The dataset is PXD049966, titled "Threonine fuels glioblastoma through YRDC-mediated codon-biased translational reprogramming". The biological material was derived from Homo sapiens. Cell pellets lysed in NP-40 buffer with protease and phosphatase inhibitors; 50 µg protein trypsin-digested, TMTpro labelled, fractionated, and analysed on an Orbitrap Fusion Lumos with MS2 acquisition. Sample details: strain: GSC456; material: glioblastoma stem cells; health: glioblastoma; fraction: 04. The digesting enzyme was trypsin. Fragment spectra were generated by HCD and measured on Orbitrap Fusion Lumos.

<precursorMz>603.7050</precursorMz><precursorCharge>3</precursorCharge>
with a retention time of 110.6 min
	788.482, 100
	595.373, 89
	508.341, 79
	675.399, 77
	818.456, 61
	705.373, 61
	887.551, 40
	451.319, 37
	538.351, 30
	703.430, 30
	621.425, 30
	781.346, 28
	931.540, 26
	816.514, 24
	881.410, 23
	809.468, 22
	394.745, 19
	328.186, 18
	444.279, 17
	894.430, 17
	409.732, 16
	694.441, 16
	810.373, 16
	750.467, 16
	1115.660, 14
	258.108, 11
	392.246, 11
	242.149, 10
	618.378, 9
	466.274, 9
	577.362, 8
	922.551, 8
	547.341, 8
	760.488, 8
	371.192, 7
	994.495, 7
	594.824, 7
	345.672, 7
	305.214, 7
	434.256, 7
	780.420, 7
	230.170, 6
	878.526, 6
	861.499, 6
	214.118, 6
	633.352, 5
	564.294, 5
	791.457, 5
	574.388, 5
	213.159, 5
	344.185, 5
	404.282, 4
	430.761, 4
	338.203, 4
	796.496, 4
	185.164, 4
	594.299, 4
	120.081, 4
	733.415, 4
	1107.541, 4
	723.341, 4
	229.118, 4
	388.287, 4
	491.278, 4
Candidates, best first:
  (tmtpro)-EIAGIVLDVGSK(tmtpro) | 0.99
Precursor error: +1.5 ppm; Matched intensity: 46%; Backbone bonds with an ion: 11 of 11; From protein: Quinone oxidoreductase-like protein 1 (CRYZL1, O95825); Taxon: Homo sapiens; Precursor neutral mass: 1808.093 Da
Peaks accounted for:
- 788.482: b5
- 595.373: y3
- 675.399: b4
- 887.551: b6
- 451.319: y1
- 538.351: y2
- 809.468: y5
- 328.186: int(VLD)
- 694.441: y4
- 1115.660: b8
- 242.149: int(IAG)
- 618.378: b3
- 577.362: y3-H2O
- 922.551: y6
- 547.341: b2
- 760.488: a5
- 305.214: intact tag
- 434.256: b1
- 791.457: y5-H2O
- 213.159: int(IV)
- 185.164: int(IV-CO)
- 229.118: int(LD)